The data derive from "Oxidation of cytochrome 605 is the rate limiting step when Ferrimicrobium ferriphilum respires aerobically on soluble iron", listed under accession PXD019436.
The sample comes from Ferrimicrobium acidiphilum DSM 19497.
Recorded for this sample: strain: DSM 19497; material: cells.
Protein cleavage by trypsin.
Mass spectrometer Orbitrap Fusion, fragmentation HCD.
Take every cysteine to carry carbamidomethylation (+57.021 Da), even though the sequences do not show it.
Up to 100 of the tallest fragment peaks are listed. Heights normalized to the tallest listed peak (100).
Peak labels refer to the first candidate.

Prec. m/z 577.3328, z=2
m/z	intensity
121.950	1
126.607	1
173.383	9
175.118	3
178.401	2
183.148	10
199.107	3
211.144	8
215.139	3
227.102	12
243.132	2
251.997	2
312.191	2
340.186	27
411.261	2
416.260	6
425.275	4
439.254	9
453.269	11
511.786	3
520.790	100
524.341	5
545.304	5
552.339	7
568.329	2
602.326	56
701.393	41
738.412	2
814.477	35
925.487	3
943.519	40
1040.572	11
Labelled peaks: 175.118 = y1 | 416.260 = y4 | 545.304 = y5 | 602.326 = y6 | 701.393 = y7 | 814.477 = y8 | 943.519 = y9 | 1040.572 = y10 | 520.790 = y10^2+ | 211.144 = b2 | 340.186 = b3 | 453.269 = b4 | 552.339 = b5 | 511.786 = y10-18^2+ | 183.148 = a2 | 312.191 = a3 | 425.275 = a4 | 524.341 = a5 | 568.329 = precursor-18^2+ | 199.107 = internal-PE-28 | 215.139 = internal-EL-28 | 227.102 = internal-PE | 243.132 = internal-EL | 439.254 = internal-PELV
Top candidate: LPELVGQ[+0.9840]GIAR
How sure: secure
Modifications: deamidation on Q7 | Formula: C51H88N14O16 | Theoretical neutral mass: 1152.6503 Da | Precursor error: +0.7 ppm | Intensity explained: 95% | Cleavages seen: 8 of 10 | Precursor neutral mass: 1152.651 Da | Order not fixed by the main ion series: G8-A10